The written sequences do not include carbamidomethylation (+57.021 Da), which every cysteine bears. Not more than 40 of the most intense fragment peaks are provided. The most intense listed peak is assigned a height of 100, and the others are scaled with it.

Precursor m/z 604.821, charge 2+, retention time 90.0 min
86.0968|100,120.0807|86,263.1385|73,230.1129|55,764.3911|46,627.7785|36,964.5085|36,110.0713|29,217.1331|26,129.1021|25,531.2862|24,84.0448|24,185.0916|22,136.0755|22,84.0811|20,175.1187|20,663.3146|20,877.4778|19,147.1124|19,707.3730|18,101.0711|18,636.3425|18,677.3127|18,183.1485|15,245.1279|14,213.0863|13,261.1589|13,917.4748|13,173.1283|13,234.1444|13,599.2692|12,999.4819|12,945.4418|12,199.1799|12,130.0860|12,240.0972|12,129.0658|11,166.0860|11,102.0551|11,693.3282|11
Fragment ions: 147.1124 [y1+], 234.1444 [y2+], 707.3730 [y6+], 764.3911 [y7+], 877.4778 [y8+], 964.5085 [y9+], 531.2862 [y10++], 245.1279 [b2+], 129.1021 [y1-H2O+], 130.0860 [y1-NH3+], 217.1331 [a2+], 185.0916 [internal PS], 84.0811 [immonium K-NH3], 86.0968 [immonium L/I], 120.0807 [immonium F], 136.0755 [immonium Y]
Call: FPSLGPYNVSK - almost certain
Mods: none
Monoisotopic mass: 1207.6237 Da
Explained intensity: 51%
Bonds covered: 7 of 10
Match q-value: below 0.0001
Species: Mus musculus
Precursor neutral mass: 1207.627 Da

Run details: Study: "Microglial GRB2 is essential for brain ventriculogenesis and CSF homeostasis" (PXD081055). Species sampled: Mus musculus. The protease used was trypsin. Which instrument and fragmentation? Q Exactive Plus and HCD.